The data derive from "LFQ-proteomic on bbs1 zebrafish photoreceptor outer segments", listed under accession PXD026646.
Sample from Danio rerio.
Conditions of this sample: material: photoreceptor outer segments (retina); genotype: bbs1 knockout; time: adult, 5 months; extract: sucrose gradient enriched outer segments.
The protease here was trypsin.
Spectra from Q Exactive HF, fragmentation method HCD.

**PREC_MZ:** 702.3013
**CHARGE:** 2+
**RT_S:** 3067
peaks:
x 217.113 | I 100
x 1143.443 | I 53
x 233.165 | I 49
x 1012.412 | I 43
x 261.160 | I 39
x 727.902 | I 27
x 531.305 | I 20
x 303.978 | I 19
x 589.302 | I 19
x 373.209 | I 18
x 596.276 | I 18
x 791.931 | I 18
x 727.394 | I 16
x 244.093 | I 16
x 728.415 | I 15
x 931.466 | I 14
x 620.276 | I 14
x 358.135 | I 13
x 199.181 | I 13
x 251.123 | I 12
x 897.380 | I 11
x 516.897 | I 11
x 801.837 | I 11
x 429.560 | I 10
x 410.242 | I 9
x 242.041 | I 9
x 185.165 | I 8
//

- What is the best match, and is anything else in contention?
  {"IFMDNYC[Carbamidomethyl]SPEK": "confident"}

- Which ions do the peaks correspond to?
  233.17 a2, 261.16 b2, 373.21 y3, 620.28 y5, 897.38 y7, 1012.41 y8, 1143.44 y9

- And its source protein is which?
  Retinol-binding protein 3 isoform X1 (rbp3, A0AC58GUV7), residues 33 to 43.

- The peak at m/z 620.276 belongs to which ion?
  m/z 620.276, ion y5, the last 5 residues (CSPEK), charge 1+.

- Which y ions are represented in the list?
  y3, y5, y7, y8 and y9.